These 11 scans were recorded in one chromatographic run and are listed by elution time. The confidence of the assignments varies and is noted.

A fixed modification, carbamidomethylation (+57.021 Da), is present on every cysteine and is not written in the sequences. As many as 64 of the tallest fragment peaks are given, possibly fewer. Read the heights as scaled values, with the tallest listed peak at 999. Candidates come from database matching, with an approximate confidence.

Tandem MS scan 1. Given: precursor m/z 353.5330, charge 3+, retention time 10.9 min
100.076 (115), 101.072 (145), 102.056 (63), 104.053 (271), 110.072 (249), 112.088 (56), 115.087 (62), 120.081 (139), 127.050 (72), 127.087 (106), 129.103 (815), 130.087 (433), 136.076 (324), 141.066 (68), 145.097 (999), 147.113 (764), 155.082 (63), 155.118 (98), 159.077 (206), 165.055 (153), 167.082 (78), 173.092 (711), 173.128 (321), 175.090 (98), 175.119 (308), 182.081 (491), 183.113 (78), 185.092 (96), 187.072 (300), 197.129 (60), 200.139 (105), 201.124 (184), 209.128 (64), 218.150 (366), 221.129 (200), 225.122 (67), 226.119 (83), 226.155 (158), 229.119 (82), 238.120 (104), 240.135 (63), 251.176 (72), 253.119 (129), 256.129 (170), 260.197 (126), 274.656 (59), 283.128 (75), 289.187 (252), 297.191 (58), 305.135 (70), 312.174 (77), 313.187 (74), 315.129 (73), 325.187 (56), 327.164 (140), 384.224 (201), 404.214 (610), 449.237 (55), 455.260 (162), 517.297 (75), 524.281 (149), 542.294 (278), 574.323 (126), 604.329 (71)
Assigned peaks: 147.113: y1+, 218.150: y2+, 289.187: y3+, 145.097: y3++, 404.214: y4+, 517.297: y5+, 604.329: y6+, 226.155: b2+, 313.187: b3+, 384.224: b4+, 455.260: b5+, 542.294: b6+, 129.103: y1-H2O+, 130.087: y1-NH3+, 200.139: y2-H2O+, 201.124: y2-NH3+, 209.128: b2-NH3+, 524.281: b6-H2O+, 238.120: int. PSA-H2O, 256.129: int. PSA, 327.164: int. PSAA
Peptide: KPSAASIDAAK (99%)

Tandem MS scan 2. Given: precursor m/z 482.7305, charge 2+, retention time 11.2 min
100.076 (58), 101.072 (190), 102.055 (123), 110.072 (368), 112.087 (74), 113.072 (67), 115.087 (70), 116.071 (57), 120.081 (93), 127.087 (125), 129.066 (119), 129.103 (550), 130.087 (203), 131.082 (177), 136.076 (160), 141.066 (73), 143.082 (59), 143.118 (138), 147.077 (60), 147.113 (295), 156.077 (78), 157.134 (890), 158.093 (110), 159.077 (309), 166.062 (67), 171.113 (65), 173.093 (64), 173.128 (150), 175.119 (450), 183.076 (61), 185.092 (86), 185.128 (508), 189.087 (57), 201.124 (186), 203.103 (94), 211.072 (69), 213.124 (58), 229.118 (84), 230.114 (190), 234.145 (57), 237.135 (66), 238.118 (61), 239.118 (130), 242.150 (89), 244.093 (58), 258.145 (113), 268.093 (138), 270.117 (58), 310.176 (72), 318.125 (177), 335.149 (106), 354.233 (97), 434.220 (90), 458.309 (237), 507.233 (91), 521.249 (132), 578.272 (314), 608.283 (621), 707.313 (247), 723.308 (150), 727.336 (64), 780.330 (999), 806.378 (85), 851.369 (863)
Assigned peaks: 175.119: y1+, 335.149: y2+, 507.233: y4+, 578.272: y5+, 707.313: y6+, 806.378: y7+, 159.077: b2+, 258.145: b3+, 158.093: y1-NH3+, 318.125: y2-NH3+, 141.066: b2-H2O+, 131.082: a2+, 102.055: E immonium, 112.087: R-NH3 immonium
Peptide: SAVEAATCR (99%)

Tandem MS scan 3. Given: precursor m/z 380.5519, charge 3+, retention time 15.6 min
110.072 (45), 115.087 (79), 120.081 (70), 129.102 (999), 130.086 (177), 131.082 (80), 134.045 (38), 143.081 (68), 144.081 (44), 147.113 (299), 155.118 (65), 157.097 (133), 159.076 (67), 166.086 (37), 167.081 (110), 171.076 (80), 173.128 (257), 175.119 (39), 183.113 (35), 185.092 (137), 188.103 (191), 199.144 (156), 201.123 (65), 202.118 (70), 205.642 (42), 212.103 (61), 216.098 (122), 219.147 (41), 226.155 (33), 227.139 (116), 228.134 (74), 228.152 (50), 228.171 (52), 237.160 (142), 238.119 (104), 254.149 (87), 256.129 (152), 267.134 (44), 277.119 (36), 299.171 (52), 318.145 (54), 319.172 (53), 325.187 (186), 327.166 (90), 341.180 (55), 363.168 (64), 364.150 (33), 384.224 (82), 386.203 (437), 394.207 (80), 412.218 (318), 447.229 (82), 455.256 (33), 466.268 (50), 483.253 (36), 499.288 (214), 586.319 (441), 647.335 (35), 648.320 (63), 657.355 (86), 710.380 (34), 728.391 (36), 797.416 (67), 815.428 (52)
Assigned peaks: 147.113: y1+, 386.203: y4+, 499.288: y5+, 586.319: y6+, 657.355: y7+, 728.391: y8+, 815.428: y9+, 228.171: b2+, 129.102: y1-H2O+, 130.086: y1-NH3+, 201.123: y2-NH3+, 185.092: y4-NH3++, 710.380: y8-H2O+, 797.416: y9-H2O+, 466.268: b5-NH3+, 238.119: int. PSA-H2O, 256.129: int. PSA, 327.166: int. PSAA, 384.224: int. KPSA
Peptide: VKPSAASID(-h2o)AAK (80%)

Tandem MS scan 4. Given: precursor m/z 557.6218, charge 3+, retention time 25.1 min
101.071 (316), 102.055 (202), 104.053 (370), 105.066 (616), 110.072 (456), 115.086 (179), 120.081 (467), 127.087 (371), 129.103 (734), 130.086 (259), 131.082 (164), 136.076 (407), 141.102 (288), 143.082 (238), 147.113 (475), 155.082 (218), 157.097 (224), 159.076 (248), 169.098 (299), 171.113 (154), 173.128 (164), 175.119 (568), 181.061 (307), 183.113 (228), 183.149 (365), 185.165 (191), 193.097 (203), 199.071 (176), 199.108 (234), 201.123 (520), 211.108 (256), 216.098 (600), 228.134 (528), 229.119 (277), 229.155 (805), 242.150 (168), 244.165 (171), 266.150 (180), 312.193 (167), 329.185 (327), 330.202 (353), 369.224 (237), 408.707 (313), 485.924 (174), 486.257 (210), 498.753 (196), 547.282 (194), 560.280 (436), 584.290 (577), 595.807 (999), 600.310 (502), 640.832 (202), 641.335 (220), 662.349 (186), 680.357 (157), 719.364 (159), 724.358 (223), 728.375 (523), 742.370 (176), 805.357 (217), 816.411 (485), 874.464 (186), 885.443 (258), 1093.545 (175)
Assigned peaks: 175.119: y1+, 369.224: y3+, 498.753: y8++, 1093.545: y9+, 547.282: y9++, 595.807: y10++, 728.375: y13++, 485.924: y13+++, 216.098: b2+, 600.310: y5-NH3+, 199.071: b2-NH3+, 560.280: b6-H2O+, 266.150: int. PPA, 101.071: Q immonium, 110.072: H immonium, 120.081: F immonium, 486.257: y13+++ M+1
Peptide: SQPPAPPHQNTFPPR (70%)

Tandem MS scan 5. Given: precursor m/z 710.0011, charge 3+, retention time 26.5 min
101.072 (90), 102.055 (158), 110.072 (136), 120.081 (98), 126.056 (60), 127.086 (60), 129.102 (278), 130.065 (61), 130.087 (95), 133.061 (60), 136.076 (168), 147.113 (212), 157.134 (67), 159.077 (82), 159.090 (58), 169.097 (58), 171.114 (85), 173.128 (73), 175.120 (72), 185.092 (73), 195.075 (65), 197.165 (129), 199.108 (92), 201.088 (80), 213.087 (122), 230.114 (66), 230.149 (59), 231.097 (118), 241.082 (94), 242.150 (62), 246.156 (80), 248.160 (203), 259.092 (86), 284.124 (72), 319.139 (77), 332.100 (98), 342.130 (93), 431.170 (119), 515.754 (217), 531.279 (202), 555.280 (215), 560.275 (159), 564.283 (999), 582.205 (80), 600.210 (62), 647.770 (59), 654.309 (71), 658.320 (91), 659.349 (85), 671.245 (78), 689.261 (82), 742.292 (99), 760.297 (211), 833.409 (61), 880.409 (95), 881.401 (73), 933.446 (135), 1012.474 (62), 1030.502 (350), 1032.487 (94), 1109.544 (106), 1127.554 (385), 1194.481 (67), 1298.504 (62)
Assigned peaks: 147.113: y1+, 248.160: y2+, 531.279: y5+, 933.446: y9+, 1030.502: y10+, 515.754: y10++, 1127.554: y11+, 564.283: y11++, 259.092: b2+, 689.261: b6+, 760.297: b7+, 129.102: y1-H2O+, 130.087: y1-NH3+, 230.149: y2-H2O+, 1109.544: y11-H2O+, 555.280: y11-H2O++, 241.082: b2-H2O+, 600.210: b5-H2O+, 671.245: b6-H2O+, 742.292: b7-H2O+, 102.055: a1+, 231.097: a2+, 169.097: int. AP, 171.114: int. IG, 199.108: int. PT, 201.088: int. EA, 242.150: int. AIG, 284.124: int. EGP
Peptide: EEETEAAIGAPPTATEGPETK (90%)

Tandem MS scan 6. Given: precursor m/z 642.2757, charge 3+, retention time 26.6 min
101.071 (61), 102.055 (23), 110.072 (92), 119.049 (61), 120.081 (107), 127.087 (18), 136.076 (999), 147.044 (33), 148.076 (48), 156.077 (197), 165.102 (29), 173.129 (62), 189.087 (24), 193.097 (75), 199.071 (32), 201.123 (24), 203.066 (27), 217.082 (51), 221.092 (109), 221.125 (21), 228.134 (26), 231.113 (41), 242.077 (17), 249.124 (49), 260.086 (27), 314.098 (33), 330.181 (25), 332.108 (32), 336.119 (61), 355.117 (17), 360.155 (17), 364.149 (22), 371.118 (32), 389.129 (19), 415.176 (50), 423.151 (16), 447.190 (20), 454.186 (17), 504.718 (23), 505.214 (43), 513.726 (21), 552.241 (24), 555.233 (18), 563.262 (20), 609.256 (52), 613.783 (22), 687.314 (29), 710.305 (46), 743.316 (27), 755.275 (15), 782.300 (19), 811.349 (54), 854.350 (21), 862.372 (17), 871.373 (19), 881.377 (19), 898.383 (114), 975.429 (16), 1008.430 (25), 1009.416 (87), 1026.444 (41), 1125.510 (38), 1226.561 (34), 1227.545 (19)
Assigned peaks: 156.077: y1+, 415.176: y3+, 552.241: y4+, 609.256: y5+, 710.305: y6+, 811.349: y7+, 898.383: y8+, 1026.444: y9+, 513.726: y9++, 1125.510: y10+, 563.262: y10++, 1226.561: y11+, 613.783: y11++, 687.314: y12++, 881.377: y16++, 221.092: b2+, 336.119: b3+, 423.151: b4+, 1008.430: y9-H2O+, 504.718: y9-H2O++, 505.214: y9-NH3++, 782.300: b7-H2O+, 193.097: a2+, 173.129: int. TV-CO, 189.087: int. ST, 199.071: int. SE-H2O, 201.123: int. TV, 203.066: int. DS, 217.082: int. SE, 228.134: int. VQ, 231.113: int. FT-H2O, 242.077: int. GDS-H2O, 249.124: int. FT, 260.086: int. GDS, 314.098: int. DSE-H2O, 332.108: int. DSE, 355.117: int. GHC, 364.149: int. SEF, 389.129: int. GDSE, 454.186: int. GHCV, 101.071: Q immonium, 102.055: E immonium, 110.072: H immonium, 120.081: F immonium, 136.076: Y immonium
Peptide: YGDSEFTVQSTTGHCVH (99%)

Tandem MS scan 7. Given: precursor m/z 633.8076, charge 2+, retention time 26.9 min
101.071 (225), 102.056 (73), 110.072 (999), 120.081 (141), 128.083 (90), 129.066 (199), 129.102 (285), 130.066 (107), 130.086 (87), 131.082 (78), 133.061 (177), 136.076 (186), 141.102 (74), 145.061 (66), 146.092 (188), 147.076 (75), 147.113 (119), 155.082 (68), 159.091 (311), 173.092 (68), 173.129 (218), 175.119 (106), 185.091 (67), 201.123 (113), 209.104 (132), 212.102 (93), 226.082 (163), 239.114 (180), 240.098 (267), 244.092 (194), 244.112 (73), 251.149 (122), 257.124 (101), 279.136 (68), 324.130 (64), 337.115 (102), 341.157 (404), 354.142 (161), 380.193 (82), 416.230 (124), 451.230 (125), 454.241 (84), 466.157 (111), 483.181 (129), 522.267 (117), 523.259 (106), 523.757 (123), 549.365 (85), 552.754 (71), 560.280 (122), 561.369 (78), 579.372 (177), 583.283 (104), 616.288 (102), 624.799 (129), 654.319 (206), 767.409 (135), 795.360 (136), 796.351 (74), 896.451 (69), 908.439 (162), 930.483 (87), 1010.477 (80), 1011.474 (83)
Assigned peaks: 133.061: y1+, 341.157: y3+, 454.241: y4+, 583.283: y5+, 654.319: y6+, 767.409: y7+, 896.451: y8+, 1010.477: y9+, 257.124: b2+, 324.130: y3-NH3+, 239.114: b2-H2O+, 240.098: b2-NH3+, 354.142: b3-NH3+, 483.181: b4-NH3+, 795.360: b7-H2O+, 796.351: b7-NH3+, 908.439: b8-H2O+, 523.259: b9-H2O++, 101.071: a1+, 624.799: prec-H2O++, 209.104: int. HA, 226.082: int. NE-H2O, 244.092: int. NE, 251.149: int. LH, 380.193: int. ELH, 451.230: int. AELH, 102.056: E immonium, 110.072: H immonium, 523.757: b9-H2O++ M+1, 1011.474: y9+ M+1
Peptide: QQNELAELHAN (99%)

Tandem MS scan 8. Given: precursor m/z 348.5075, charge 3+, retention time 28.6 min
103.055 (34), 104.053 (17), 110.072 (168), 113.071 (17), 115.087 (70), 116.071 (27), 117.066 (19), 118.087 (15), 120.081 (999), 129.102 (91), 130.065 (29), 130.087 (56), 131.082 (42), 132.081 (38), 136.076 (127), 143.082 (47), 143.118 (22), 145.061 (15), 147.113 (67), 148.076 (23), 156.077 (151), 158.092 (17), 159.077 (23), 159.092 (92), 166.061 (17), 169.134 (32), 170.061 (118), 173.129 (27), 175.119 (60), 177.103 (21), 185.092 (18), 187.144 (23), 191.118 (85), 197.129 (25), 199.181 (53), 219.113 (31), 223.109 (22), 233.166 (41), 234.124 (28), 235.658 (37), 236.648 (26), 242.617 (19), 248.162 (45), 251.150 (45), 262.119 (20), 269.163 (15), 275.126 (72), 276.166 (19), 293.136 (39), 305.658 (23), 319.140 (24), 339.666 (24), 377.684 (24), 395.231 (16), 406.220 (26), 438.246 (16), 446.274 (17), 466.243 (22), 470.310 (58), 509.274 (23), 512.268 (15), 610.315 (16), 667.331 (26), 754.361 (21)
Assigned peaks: 156.077: y1+, 293.136: y2+, 406.220: y3+, 610.315: y5+, 305.658: y5++, 667.331: y6+, 754.361: y7+, 377.684: y7++, 219.113: b2+, 275.126: y2-H2O+, 191.118: a2+, 115.087: int. AA-CO, 117.066: int. SG-CO, 131.082: int. AS-CO, 143.082: int. AA, 145.061: int. SG, 159.077: int. AS, 251.150: int. LH, 262.119: int. GGF, 110.072: H immonium, 120.081: F immonium
Peptide: FAASGGFLHH (85%)

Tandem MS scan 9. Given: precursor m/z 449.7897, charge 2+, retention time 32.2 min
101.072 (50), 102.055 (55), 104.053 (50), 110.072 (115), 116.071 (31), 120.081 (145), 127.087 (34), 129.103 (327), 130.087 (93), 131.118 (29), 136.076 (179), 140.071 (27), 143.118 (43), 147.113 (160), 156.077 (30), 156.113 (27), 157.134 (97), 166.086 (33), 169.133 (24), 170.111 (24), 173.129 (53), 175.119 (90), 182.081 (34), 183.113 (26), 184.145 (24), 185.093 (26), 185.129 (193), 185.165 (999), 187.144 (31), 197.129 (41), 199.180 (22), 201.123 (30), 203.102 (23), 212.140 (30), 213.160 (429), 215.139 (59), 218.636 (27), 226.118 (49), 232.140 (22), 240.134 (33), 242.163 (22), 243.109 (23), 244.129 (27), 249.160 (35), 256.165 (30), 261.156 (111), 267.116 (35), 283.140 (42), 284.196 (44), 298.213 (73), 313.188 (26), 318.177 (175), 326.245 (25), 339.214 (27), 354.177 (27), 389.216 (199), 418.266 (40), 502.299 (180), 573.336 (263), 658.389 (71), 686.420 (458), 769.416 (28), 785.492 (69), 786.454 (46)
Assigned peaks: 147.113: y1+, 261.156: y2+, 318.177: y3+, 389.216: y4+, 502.299: y5+, 573.336: y6+, 686.420: y7+, 785.492: y8+, 213.160: b2+, 326.245: b3+, 129.103: y1-H2O+, 130.087: y1-NH3+, 244.129: y2-NH3+, 185.165: a2+, 157.134: int. IA-CO, 185.129: int. IA, 243.109: int. AGN, 256.165: int. ALA, 284.196: int. VIA, 298.213: int. IAL, 313.188: int. ALAG
Peptide: IVIALAGNK (99%)

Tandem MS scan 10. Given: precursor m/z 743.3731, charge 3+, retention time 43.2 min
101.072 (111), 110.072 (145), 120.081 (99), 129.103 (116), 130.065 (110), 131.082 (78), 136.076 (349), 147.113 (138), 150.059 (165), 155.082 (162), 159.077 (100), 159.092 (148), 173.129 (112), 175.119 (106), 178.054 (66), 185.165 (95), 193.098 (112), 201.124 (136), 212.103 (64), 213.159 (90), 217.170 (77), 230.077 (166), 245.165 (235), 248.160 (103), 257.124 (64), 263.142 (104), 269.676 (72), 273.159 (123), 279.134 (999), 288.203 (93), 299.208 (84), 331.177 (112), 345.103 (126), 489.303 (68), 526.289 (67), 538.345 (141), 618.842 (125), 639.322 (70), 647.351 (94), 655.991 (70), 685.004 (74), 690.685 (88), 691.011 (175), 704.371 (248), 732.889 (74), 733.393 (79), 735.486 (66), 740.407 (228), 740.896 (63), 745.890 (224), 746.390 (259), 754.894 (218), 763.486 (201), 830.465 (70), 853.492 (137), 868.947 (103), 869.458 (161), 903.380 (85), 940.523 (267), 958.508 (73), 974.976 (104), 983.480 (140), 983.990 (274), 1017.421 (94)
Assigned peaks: 175.119: y1+, 288.203: y2+, 538.345: y4+, 269.676: y4++, 740.407: y6+, 853.492: y7+, 940.523: y8+, 690.685: y19+++, 159.077: b2+, 131.082: a2+, 101.072: Q immonium, 110.072: H immonium, 136.076: Y immonium
Peptide: ASPGPSSQAYDNLSLSDHLLR (90%)

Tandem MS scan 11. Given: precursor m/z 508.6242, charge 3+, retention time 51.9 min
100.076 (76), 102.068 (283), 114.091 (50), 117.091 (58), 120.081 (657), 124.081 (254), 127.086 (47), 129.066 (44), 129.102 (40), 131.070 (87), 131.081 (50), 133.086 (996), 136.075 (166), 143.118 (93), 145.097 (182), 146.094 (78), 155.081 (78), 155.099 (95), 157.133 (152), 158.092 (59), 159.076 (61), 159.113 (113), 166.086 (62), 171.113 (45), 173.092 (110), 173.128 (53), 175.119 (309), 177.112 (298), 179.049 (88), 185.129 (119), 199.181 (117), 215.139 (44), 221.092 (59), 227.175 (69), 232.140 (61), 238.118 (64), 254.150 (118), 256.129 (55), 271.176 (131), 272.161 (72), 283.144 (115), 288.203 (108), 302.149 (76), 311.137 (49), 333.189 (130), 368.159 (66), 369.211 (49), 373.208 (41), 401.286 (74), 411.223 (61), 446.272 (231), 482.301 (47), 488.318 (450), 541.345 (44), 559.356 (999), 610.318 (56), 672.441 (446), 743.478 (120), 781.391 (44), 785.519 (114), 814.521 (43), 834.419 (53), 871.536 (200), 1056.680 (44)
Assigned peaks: 175.119: y1+, 288.203: y2+, 401.286: y3+, 488.318: y4+, 171.113: b2+, 158.092: y1-NH3+, 271.176: y2-NH3+, 143.118: a2+, 136.075: Y immonium
Peptide: VAAVGGQSYLSSILR via the M+3 peak (75%)

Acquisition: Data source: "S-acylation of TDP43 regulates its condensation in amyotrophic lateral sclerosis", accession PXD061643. The sample was sourced from Homo sapiens. Experimental condition: strain: SH-SY5Y; material: cells; genotype: TurboID-TDP43 wild type; extract: streptavidin pull-down. Protein digestion was performed with trypsin. For these measurements the instrument was Q Exactive and fragmentation was done by HCD.